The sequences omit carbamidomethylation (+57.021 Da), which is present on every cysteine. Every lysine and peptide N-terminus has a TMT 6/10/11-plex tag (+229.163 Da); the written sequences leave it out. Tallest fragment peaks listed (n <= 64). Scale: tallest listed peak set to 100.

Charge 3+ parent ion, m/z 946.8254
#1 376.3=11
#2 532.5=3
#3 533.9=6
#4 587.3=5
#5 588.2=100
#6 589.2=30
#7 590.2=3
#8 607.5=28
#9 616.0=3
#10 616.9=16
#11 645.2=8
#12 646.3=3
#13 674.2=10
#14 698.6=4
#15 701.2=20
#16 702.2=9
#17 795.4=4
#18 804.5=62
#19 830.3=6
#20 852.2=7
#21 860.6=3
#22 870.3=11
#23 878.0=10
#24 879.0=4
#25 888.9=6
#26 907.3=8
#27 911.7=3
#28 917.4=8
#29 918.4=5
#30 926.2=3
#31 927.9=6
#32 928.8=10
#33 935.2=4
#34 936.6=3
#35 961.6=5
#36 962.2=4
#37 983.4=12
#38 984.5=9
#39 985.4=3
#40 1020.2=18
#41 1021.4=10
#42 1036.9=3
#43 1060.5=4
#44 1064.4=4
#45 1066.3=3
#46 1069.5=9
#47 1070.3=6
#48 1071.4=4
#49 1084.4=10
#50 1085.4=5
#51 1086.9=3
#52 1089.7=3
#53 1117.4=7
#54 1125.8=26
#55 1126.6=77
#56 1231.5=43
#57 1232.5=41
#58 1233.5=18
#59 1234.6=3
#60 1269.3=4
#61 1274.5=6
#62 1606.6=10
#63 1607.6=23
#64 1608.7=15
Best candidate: GQDGSPVITFPDYPAFSEIPDK (confident, 99%)
Modified residues: only the fixed ones | Calculated monoisotopic mass: 2837.4529 Da | Precursor mass error: +0.5 ppm | Intensity explained: 75% | Backbone bonds with an ion: 13 of 21 | Protein's organism: Mus musculus | Neutral mass: 2837.454 Da
Labelled peaks:
#1 376.3=11 [y1]
#2 532.5=3 [unassigned]
#3 533.9=6 [unassigned]
#4 587.3=5 [unassigned]
#5 588.2=100 [y3]
#6 589.2=30 [y3 isotope]
#7 590.2=3 [unassigned]
#8 607.5=28 [unassigned]
#9 616.0=3 [unassigned]
#10 616.9=16 [y9^2]
#11 645.2=8 [unassigned]
#12 646.3=3 [unassigned]
#13 674.2=10 [b5]
#14 698.6=4 [unassigned]
#15 701.2=20 [y4]
#16 702.2=9 [y4 isotope]
#17 795.4=4 [unassigned]
#18 804.5=62 [y12^2]
#19 830.3=6 [y5]
#20 852.2=7 [unassigned]
#21 860.6=3 [unassigned]
#22 870.3=11 [b7]
#23 878.0=10 [y13^2]
#24 879.0=4 [unassigned]
#25 888.9=6 [unassigned]
#26 907.3=8 [unassigned]
#27 911.7=3 [unassigned]
#28 917.4=8 [y6]
#29 918.4=5 [y6 isotope]
#30 926.2=3 [unassigned]
#31 927.9=6 [unassigned]
#32 928.8=10 [y14^2]
#33 935.2=4 [unassigned]
#34 936.6=3 [unassigned]
#35 961.6=5 [unassigned]
#36 962.2=4 [unassigned]
#37 983.4=12 [b8]
#38 984.5=9 [b8 isotope]
#39 985.4=3 [unassigned]
#40 1020.2=18 [unassigned]
#41 1021.4=10 [unassigned]
#42 1036.9=3 [unassigned]
#43 1060.5=4 [b18-H2O^2]
#44 1064.4=4 [y7]
#45 1066.3=3 [unassigned]
#46 1069.5=9 [b18^2]
#47 1070.3=6 [unassigned]
#48 1071.4=4 [unassigned]
#49 1084.4=10 [b9]
#50 1085.4=5 [b9 isotope]
#51 1086.9=3 [unassigned]
#52 1089.7=3 [unassigned]
#53 1117.4=7 [unassigned]
#54 1125.8=26 [b19^2]
#55 1126.6=77 [y18^2]
#56 1231.5=43 [b10]
#57 1232.5=41 [y9]
#58 1233.5=18 [y9 isotope]
#59 1234.6=3 [unassigned]
#60 1269.3=4 [unassigned]
#61 1274.5=6 [unassigned]
#62 1606.6=10 [b13]
#63 1607.6=23 [y12]
#64 1608.7=15 [y12 isotope]

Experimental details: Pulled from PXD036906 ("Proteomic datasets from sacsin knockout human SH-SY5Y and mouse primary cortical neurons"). Sample from Mus musculus. Digest: trypsin. Fragmentation mode: CID. MS2 resolution: low (0.5 m/z tolerance).